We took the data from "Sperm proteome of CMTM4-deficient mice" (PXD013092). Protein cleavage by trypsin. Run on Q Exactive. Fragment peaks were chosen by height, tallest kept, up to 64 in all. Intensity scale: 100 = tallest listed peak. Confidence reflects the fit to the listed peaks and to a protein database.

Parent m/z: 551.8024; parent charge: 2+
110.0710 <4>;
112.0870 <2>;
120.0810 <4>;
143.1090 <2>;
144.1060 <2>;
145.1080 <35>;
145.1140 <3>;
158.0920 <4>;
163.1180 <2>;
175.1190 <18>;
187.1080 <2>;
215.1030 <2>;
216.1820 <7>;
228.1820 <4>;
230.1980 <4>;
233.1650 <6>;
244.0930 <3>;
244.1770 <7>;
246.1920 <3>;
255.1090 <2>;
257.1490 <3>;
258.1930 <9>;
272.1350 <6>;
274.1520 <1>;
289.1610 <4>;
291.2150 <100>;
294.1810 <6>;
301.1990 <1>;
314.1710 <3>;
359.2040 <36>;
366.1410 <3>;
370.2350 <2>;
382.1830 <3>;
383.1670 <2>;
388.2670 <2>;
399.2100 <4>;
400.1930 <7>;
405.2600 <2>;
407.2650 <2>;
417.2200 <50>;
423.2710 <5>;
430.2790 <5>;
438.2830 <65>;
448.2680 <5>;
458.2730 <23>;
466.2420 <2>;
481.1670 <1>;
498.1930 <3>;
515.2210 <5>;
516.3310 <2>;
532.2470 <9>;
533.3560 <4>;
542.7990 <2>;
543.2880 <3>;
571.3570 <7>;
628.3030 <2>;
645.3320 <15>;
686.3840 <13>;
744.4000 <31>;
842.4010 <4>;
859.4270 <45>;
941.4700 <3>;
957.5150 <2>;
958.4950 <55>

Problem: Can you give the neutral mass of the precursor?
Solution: A neutral mass of 1101.590 Da follows from (m/z − 1.00728) × 2.

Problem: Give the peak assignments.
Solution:
112.09	imm(R-NH3)
145.11	whole tag
158.09	y1-NH3
175.12	y1
187.11	int. DV-CO
215.10	int. DV
216.18	a1
244.09	int. DQ
244.18	b1
272.14	y2-NH3
289.16	y2
359.20	b2
399.21	y3-H2O
400.19	y3-NH3
417.22	y3
430.28	a3
458.27	b3
515.22	y4-NH3
532.25	y4
542.80	precursor-H2O²⁺
543.29	precursor-NH3²⁺
571.36	b4
628.30	y5-NH3
645.33	y5
686.38	b5
744.40	y6
842.40	y7-NH3
859.43	y7

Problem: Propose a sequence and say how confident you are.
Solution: (+144.10)-VDVIDQNR, very high